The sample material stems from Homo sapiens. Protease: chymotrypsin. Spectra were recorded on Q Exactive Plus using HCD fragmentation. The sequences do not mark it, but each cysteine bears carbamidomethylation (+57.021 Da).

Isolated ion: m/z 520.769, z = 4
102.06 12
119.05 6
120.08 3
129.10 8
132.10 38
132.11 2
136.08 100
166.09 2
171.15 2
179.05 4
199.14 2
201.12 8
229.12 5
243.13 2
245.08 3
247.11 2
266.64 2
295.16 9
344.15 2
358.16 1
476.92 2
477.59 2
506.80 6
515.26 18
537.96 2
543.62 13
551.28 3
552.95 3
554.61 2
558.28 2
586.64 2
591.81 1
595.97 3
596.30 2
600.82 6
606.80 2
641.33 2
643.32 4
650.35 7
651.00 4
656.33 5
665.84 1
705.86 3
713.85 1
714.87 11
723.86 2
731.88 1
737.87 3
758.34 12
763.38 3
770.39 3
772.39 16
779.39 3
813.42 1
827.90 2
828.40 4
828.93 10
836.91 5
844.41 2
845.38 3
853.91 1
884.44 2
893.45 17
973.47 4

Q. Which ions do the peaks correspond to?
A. 132.10 (y1 +L), 295.16 (y2 +Y), 641.33 (y16+++), 515.26 (b5), 643.32 (b6 +Q), 758.34 (b7 +D), 845.38 (b8 +S), 973.47 (b9 +K), 551.28 (b10++ +K), 600.82 (b11++ +V), 650.35 (b12++ +V), 714.87 (b13++ +E), 476.92 (b13+++), 772.39 (b14++ +D), 828.93 (b15++ +I), 552.95 (b15+++), 893.45 (b16++ +E), 595.97 (b16+++), 591.81 (b11-H2O++), 705.86 (b13-H2O++), 763.38 (b14-H2O++), 884.44 (b16-H2O++), 171.15 (int VV-CO), 199.14 (int VV), 201.12 (int VE-CO), 229.12 (int VE), 243.13 (int IE), 245.08 (int ED), 344.15 (int VED), 358.16 (int EDI), 102.06 (E immonium), 136.08 (Y immonium)

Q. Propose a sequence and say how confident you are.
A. SAREAQDSKKVVEDIEYL
Est. probability: 99%

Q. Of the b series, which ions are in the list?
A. b5, b6, b7, b8, b9, b10, b11, b12, b13, b14, b15 and b16.